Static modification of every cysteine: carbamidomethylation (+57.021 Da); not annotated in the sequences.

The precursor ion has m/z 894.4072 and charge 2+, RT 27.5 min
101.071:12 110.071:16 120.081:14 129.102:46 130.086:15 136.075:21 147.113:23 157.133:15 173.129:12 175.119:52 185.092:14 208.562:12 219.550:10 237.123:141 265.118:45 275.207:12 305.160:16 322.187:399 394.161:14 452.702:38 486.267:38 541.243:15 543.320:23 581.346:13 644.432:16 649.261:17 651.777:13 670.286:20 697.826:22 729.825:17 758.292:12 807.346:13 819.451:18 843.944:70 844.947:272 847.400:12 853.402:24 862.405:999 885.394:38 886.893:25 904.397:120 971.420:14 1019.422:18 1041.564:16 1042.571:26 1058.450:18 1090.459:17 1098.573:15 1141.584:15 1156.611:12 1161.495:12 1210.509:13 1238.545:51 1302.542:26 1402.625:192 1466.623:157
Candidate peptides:
- SLERPM(ox)SSASMASDFR (prob. 90%)
Mods: oxidation on M6 | Precursor mass error: +1.1 ppm | Intensity explained: 63% | Bonds covered: 6 of 15 | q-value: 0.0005 | From protein: Sorbin and SH3 domain-containing protein 2 (SORBS2, O94875) | Residues: 239-254 | Protein's organism: Homo sapiens | Observed mass: 1786.800 Da | Residues whose order the peaks leave open: S1-E3, P5-M6, S8-D14
Ion assignments: y1+ at 175.119, y2+ at 322.187, y9+ at 971.420, y10+ at 1058.450, y12+ at 1302.542, y12++ at 651.777, y13++ at 729.825, b4+ at 486.267, b14+ at 1466.623, b15++ at 807.346, y2-NH3+ at 305.160, y12-CH4SO+ at 1238.545, y13-CH4SO++ at 697.826, b14-CH4SO+ at 1402.625, a2+ at 173.129, precursor-CH4SO++ at 862.405, precursor-H2O++ at 885.394, imm. F at 120.081

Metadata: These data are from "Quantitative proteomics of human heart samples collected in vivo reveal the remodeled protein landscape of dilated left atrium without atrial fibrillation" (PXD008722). organism=Homo sapiens. Experimental condition: material: right atrium biopsy; clinical group: mitral valve regurgitation; fraction: 10. The peptides come from proteins digested with trypsin. Setup: Q Exactive, HCD.